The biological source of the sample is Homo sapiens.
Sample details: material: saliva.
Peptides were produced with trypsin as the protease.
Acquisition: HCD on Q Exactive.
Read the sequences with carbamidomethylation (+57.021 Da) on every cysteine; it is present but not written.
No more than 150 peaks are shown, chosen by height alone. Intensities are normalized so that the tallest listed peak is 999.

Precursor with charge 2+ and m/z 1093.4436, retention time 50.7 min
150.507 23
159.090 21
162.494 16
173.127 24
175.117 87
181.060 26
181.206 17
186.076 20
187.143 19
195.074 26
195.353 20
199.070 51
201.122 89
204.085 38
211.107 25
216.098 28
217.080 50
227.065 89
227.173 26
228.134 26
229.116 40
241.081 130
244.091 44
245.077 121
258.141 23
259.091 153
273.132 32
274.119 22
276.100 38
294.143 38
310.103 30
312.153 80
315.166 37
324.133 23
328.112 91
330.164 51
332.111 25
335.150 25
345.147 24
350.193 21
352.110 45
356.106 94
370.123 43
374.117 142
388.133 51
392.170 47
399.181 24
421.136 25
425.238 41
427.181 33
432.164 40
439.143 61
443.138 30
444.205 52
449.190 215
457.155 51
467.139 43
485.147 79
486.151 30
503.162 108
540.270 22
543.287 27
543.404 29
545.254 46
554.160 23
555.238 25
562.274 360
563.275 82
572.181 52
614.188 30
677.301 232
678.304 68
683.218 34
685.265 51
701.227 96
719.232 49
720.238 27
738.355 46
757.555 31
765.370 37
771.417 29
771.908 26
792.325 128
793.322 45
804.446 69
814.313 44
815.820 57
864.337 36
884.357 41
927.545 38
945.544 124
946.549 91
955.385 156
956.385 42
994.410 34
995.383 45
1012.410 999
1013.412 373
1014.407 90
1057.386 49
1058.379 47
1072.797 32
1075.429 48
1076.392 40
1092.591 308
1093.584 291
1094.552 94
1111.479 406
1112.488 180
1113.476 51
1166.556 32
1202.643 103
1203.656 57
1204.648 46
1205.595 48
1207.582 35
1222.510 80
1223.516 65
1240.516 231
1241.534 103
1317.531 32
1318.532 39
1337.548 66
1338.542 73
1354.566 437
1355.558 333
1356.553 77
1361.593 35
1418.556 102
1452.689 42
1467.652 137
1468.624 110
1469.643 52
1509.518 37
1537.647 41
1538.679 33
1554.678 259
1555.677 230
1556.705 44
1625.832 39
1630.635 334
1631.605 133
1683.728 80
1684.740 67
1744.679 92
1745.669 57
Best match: EDEEESLNEVGYDDIGGCR, 99%
PTMs: only the fixed ones | Elemental formula: C87H132N24O40S | Theoretical neutral mass: 2184.8753 Da | Mass error: -1.2 ppm | Explained intensity: 64% | Backbone bonds with an ion: 17 of 18 | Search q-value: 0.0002 | Protein: Transitional endoplasmic reticulum ATPase (VCP, P55072) | Protein positions: 192-210 | Taxon: Homo sapiens
Fragment annotation: 173.127 -> int. SL-CO, 175.117 -> y1, 201.122 -> int. SL, 211.107 -> int. EV-H2O, 216.098 -> int. NE-CO, 217.080 -> a2, 227.065 -> b2-H2O, 228.134 -> int. LN, 229.116 -> int. EV, 241.081 -> int. EE-H2O, 244.091 -> int. NE, 245.077 -> b2, 259.091 -> int. EE, 312.153 -> int. ESL-H2O, 315.166 -> int. SLN, 330.164 -> int. ESL, 335.150 -> y2, 356.106 -> b3-H2O, 370.123 -> int. EEE-H2O, 374.117 -> b3, 388.133 -> int. EEE, 392.170 -> y3, 432.164 -> y4-NH3, 444.205 -> int. ESLN, 449.190 -> y4, 485.147 -> b4-H2O, 486.151 -> b4-H2O 13C, 503.162 -> b4, 545.254 -> y5-NH3, 562.274 -> y5, 563.275 -> y5 13C, 614.188 -> b5-H2O, 677.301 -> y6, 678.304 -> y6 13C, 701.227 -> b6-H2O, 719.232 -> b6, 720.238 -> b6 13C, 792.325 -> y7, 793.322 -> y7 13C, 814.313 -> b7-H2O, 955.385 -> y8, 956.385 -> y8 13C, 994.410 -> y9-H2O, 995.383 -> y9-NH3, 1012.410 -> y9, 1013.412 -> y9 13C, 1014.407 -> y9 13C2, 1057.386 -> b9-H2O, 1111.479 -> y10, 1112.488 -> y10 13C, 1222.510 -> y11-H2O, 1223.516 -> y11-H2O 13C, 1240.516 -> y11, 1337.548 -> y12-NH3, 1338.542 -> y12-NH3 13C, 1354.566 -> y12, 1355.558 -> y12 13C, 1356.553 -> y12 13C2, 1467.652 -> y13, 1537.647 -> y14-NH3, 1554.678 -> y14, 1555.677 -> y14 13C, 1683.728 -> y15, 1684.740 -> y15 13C